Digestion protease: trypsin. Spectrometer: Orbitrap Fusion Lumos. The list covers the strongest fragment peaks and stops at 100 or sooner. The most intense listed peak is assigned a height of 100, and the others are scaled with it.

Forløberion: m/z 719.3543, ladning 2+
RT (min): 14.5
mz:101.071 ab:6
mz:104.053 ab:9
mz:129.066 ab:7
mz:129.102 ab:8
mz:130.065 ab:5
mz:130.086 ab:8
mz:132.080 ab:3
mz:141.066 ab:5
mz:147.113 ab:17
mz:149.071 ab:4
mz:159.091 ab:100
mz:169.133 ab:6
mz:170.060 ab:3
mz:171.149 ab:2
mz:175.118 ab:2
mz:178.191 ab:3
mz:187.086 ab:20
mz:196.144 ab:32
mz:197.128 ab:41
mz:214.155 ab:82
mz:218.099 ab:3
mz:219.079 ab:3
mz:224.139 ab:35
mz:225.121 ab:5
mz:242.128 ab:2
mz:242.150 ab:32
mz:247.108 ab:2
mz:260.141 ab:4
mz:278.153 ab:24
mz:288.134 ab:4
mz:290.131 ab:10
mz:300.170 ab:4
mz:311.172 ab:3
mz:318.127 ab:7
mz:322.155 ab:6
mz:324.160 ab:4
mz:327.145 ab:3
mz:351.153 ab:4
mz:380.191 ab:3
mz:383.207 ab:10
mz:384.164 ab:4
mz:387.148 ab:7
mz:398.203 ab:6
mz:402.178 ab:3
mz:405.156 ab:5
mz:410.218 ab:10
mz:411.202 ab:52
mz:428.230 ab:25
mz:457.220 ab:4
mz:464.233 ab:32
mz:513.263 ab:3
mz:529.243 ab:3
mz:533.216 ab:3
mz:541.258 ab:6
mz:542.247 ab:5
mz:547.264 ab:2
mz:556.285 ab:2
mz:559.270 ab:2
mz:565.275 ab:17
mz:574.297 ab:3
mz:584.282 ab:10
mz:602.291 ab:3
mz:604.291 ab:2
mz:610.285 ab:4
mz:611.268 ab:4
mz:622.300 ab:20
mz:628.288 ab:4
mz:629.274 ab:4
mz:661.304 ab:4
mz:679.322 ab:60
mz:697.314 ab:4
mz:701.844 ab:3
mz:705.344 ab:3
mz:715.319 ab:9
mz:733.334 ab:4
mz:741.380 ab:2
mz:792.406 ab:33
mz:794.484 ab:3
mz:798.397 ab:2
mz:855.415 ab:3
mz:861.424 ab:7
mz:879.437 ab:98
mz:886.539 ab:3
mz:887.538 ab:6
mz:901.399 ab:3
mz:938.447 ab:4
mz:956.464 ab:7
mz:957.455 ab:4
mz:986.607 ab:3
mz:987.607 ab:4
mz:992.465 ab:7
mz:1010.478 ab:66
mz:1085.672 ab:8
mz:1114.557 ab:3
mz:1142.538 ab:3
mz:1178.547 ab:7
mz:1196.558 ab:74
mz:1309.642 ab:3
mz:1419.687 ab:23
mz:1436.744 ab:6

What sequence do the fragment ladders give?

A precursor at m/z 719.3543 with charge 2+ means a neutral mass of 1436.694 Da.

y series read C-terminus first; origin at water plus a proton (19.018):
y1 147.113: +128.095 = K
y2 278.153: +131.040 = M
y3 464.233: +186.080 = W
y4 565.275: +101.042 = T
y5 622.300: +57.025 = G
y6 679.322: +57.022 = G
y7 792.406: +113.084 = L/I
y8 879.437: +87.031 = S
y9 1010.478: +131.041 = M
y10 1196.558: +186.080 = W
y11 1309.642: +113.084 = L/I
What is left from the last y ion to MH+: 128.06 = Q

With a proton (1.007) as the starting point, the b ladder from the N-terminus reads:
b2 242.150: +241.143 = maybe L/I + Q; order not shown
b3 428.230: +186.080 = W
b4 559.270: +131.040 = M

For the matched peptide, QLWMSLGGTWMK, the calculated mass is 1436.694 Da. The mass differences alone cannot distinguish L from I.

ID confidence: 0.99
Annotated peaks: {"imm(W)": 159.091, "y8": 879.437, "a2": 214.155, "y10": 1196.558, "y9": 1010.478, "y6": 679.322, "b3-NH3": 411.202, "b2-H2O": 224.139, "y7": 792.406, "b2": 242.150, "y3": 464.233, "b3": 428.230, "y2": 278.153, "y5": 622.300, "y1": 147.113, "y4": 565.275, "internal WM-CO": 290.131, "b3-H2O": 410.218, "imm(M)": 104.053, "y1-NH3": 130.086, "y1-H2O": 129.102, "internal WM": 318.127, "y9-H2O": 992.465, "y10-H2O": 1178.547, "internal WMS-H2O": 387.148, "y8-H2O": 861.424, "b9-H2O": 956.464, "a1": 101.071, "b4-H2O": 541.258, "b2-NH3": 225.121, "internal WMS": 405.156, "b4-NH3": 542.247, "b5-NH3": 629.274, "internal TW": 288.134, "internal LW": 300.170, "b9-NH3": 957.455, "y2-H2O": 260.141, "b5-H2O": 628.288, "b10-H2O": 1142.538, "b8-H2O": 855.415, "internal MS": 219.079, "y11": 1309.642, "internal GGTW": 402.178, "y5-H2O": 604.291, "b7-H2O": 798.397, "b4": 559.270, "y4-H2O": 547.264, "b6-H2O": 741.380}